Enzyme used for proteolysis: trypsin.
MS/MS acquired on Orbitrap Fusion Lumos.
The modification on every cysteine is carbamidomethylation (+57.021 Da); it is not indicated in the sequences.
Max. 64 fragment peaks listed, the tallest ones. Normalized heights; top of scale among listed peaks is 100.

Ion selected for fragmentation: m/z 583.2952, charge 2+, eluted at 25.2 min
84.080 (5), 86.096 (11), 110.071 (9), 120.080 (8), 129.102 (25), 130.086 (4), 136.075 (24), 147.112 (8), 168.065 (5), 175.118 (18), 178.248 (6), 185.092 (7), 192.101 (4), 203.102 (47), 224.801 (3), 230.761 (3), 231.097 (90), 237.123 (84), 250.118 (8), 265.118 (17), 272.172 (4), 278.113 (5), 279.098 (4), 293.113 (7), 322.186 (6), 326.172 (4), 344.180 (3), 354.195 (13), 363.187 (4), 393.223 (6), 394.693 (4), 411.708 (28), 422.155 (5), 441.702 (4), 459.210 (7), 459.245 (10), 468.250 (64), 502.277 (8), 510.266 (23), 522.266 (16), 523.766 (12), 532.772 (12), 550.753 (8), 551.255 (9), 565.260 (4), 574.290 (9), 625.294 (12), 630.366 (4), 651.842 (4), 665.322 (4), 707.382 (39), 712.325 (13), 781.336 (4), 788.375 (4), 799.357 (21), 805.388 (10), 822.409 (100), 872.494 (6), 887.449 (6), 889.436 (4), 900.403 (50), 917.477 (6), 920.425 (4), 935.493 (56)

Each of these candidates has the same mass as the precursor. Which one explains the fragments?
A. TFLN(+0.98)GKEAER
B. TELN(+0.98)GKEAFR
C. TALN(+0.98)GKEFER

B fits best. Series b and y, matched ions: 4 for A, 14 for B and 2 for C.

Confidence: 99%
Matched peaks: y7+ (822.409), b2+ (231.097), y8++ (468.250), y8+ (935.493), a2+ (203.102), y6+ (707.382), y7++ (411.708), y1+ (175.118), y4+ (522.266), y6++ (354.195), y9++ (532.772), y9-H2O++ (523.766), imm(L/I) (86.096), y7-NH3+ (805.388), y8-H2O++ (459.245), prec-H2O++ (574.290), imm(F) (120.080), b4+ (459.210), y3+ (393.223), y2+ (322.186), y8-H2O+ (917.477), imm(K-NH3) (84.080), b3-H2O+ (326.172), b3+ (344.180)